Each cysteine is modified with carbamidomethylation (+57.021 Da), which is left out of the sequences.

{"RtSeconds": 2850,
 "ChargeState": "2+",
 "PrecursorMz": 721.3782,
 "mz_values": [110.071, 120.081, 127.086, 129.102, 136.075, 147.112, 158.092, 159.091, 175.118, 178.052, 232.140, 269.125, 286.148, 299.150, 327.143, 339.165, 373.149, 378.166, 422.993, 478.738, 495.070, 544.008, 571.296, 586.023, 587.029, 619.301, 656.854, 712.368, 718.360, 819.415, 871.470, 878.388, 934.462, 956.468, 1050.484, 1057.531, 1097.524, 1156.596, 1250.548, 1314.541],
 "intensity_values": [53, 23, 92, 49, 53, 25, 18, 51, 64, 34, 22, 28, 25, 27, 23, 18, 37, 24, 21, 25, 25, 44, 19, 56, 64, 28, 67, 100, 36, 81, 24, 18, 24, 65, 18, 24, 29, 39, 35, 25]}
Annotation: 712.368 prec-18^2+; 656.854 y11^2+; 175.118 y1; 136.075 imm(Y); 1156.596 y10; 1097.524 b9; 269.125 b2-17; 286.148 b2; 934.462 b8; 871.470 y7; 1057.531 y9; 232.140 y2; 158.092 y1-17
Best match: ERVGEYSLYIGR - secure
Chemical formula: C64H100N18O20
Calculated mass: 1440.7361 Da
Cleavages seen: 8 of 11
Species: Homo sapiens
Precursor neutral mass: 1440.742 Da

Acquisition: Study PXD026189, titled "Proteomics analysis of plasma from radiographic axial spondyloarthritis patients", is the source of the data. In terms of species, the sample is from Homo sapiens. Conditions of this sample: material: depleted plasma; treatment: adalimumab; clinical group: axial spondyloarthritis, non-responder. The protein sample was treated with trypsin for digestion. The mass spectrometer used for acquisition was Q Exactive HF.